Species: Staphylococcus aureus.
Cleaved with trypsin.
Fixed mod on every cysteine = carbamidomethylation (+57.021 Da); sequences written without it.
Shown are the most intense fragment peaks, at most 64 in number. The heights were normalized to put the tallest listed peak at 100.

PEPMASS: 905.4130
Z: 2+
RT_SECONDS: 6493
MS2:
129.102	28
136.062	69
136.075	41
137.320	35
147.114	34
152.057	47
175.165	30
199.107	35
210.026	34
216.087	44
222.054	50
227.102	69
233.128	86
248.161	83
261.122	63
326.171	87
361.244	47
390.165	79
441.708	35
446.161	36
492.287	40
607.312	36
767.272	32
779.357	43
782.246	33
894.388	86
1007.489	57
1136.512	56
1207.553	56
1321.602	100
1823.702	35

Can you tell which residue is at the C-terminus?
Lysine, K.

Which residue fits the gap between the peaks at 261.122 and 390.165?
It works out to 129.043, which fits glutamate (E) (residue mass 129.043).

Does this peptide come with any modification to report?
The answer is no.

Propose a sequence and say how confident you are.
1. YPEVNAEIDGDDMITK - confident

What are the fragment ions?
{"147.114": "y1+", "248.161": "y2+", "361.244": "y3+", "492.287": "y4+", "607.312": "y5+", "779.357": "y7+", "894.388": "y8+", "1007.489": "y9+", "1136.512": "y10+", "1207.553": "y11+", "1321.602": "y12+", "261.122": "b2+", "390.165": "b3+", "129.102": "y1-H2O+", "233.128": "a2+", "199.107": "internal-PE-CO", "227.102": "internal-PE", "326.171": "internal-PEV", "136.075": "imm. Y"}

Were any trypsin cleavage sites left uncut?
Zero missed sites.